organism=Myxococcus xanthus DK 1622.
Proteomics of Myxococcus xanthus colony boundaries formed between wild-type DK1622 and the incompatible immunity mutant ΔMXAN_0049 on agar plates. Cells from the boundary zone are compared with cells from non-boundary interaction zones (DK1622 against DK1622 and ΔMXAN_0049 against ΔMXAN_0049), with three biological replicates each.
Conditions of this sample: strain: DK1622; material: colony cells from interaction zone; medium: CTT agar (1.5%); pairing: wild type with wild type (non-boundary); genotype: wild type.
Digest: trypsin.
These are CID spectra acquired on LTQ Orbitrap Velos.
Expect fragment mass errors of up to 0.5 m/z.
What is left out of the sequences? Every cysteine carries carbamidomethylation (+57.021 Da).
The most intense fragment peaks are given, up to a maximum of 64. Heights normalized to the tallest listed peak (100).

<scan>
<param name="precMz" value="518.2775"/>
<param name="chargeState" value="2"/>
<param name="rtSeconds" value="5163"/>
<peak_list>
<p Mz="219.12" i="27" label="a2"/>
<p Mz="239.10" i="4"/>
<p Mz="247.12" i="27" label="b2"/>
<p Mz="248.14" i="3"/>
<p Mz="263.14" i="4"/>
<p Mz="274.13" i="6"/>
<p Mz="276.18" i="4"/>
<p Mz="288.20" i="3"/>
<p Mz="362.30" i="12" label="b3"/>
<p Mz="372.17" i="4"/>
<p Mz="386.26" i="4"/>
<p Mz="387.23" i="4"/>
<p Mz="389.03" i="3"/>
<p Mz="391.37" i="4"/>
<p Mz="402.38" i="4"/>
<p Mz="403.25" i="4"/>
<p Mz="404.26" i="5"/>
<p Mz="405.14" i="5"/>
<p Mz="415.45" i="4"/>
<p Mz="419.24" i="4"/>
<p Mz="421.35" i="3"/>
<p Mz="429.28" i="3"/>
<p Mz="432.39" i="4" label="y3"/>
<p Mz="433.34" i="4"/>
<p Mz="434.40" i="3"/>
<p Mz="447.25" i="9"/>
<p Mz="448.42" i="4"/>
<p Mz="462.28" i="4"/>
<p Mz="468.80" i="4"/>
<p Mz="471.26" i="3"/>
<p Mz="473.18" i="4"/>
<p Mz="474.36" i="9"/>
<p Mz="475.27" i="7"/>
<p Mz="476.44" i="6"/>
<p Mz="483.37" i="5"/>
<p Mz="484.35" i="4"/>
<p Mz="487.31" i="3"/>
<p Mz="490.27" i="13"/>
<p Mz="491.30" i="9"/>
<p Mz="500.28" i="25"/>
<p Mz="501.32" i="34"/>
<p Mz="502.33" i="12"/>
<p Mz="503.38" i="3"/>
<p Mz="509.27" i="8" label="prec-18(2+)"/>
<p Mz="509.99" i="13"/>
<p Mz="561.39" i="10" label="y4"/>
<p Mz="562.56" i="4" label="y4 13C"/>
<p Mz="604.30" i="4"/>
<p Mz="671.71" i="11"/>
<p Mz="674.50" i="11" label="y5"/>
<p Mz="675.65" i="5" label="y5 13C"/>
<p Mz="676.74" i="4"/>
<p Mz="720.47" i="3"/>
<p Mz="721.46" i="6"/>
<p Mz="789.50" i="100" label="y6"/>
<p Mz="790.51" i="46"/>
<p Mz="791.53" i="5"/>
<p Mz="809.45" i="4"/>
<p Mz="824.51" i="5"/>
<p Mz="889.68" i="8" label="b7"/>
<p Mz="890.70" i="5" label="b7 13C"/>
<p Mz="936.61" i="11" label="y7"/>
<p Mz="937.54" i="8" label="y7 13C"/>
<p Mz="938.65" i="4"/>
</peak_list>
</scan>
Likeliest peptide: VFDLEWVK
P(correct): 50%
Runners-up: VFDIEWVK (50%)